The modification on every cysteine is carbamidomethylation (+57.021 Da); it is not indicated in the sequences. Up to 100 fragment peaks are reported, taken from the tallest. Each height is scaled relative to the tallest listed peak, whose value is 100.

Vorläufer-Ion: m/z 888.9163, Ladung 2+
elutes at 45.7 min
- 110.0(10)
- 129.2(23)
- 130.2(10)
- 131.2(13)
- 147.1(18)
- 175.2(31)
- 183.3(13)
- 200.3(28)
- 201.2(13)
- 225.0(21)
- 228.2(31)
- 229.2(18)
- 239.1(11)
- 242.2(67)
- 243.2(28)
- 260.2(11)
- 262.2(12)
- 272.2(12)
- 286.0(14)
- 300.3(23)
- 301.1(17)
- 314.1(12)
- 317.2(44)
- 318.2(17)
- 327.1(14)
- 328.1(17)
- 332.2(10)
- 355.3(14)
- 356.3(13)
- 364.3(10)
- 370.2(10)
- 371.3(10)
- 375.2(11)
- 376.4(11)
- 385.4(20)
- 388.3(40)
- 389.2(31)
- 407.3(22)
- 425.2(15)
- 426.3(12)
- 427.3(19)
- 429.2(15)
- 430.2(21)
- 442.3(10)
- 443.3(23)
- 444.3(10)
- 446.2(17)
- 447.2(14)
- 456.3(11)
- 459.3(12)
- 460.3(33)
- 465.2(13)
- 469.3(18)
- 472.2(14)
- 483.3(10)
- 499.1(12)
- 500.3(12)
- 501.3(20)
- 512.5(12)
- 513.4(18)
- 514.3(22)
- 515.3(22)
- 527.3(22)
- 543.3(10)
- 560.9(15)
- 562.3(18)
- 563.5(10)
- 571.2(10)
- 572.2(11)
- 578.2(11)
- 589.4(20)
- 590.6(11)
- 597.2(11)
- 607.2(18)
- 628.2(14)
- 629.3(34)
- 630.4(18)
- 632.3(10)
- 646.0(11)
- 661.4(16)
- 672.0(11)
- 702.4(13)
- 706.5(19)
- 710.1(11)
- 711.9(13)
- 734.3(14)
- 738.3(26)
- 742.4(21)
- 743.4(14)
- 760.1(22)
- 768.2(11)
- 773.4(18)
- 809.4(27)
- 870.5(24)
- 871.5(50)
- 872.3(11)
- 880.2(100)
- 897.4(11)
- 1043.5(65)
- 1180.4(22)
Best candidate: LQINQHYAAMCNSAR
Chance of being right: 0.99
Also possible: none close
Formula: C73H117N25O23S2
Monoisotopic mass: 1775.8196 Da
Error: -0.8 ppm
Cleavages seen: 10 of 14
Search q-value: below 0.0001
Matched peaks:
175.2	y1+
228.2	y2-H2O+
242.2	b2+
355.3	b3+
430.2	y4-NH3+
469.3	b4+
597.2	b5+
607.2	y5+
706.5	a6+
711.9	y12++
738.3	y6+
809.4	y7+
880.2	parent-H2O++
897.4	b7+
1043.5	y9+

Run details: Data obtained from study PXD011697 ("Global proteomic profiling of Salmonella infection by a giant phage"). The biological material was derived from Salmonella phage SPN3US. Recorded for this sample: material: cells; medium: M9CA medium with glucose. Protein digestion was performed with trypsin. Spectra from Orbitrap Fusion Lumos. MS2 resolution: low (0.5 m/z tolerance).